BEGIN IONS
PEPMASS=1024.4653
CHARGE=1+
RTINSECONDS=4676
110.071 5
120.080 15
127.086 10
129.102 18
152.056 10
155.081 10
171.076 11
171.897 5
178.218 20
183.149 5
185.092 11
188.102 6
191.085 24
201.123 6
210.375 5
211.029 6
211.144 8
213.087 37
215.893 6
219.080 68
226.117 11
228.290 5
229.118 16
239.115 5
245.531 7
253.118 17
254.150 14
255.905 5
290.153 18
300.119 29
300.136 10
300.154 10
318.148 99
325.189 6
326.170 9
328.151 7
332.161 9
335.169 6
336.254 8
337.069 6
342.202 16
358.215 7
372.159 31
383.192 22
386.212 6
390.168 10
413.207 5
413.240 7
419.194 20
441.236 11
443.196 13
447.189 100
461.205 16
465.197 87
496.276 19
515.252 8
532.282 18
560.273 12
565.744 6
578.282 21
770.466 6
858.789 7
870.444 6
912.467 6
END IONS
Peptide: M(+15.99)AVELPDSF (0.98)
Monoisotopic mass: 1023.4583 Da; Explained intensity: 69%; Cleavages seen: 5 of 8; Observed mass: 1023.458 Da
What each peak is:
120.080 → imm F
155.081 → b2-CH4SO
183.149 → internal LP-CO
185.092 → internal PD-CO
191.085 → a2
201.123 → internal VE-CO
211.144 → internal LP
213.087 → internal PD
219.080 → b2
229.118 → internal VE
253.118 → y2
254.150 → b3-CH4SO
290.153 → a3
300.119 → internal PDS
300.154 → internal AVE
318.148 → b3
326.170 → internal LPD
342.202 → internal VEL
383.192 → b4-CH4SO
413.240 → internal AVEL
419.194 → a4
447.189 → b4
465.197 → y4
496.276 → b5-CH4SO
532.282 → a5
560.273 → b5
578.282 → y5

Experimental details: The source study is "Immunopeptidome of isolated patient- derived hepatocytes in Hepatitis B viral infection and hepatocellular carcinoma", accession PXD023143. Organism of origin: Homo sapiens. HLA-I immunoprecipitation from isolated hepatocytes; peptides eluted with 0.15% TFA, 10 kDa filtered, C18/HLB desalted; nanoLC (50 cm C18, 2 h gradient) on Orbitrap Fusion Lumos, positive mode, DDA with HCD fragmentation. Conditions of this sample: extract: HLA-I bound peptides (immunoprecipitation). A protease was not used on the sample before the peptides were measured. Fragmentation by HCD; spectra measured on Orbitrap Fusion Lumos.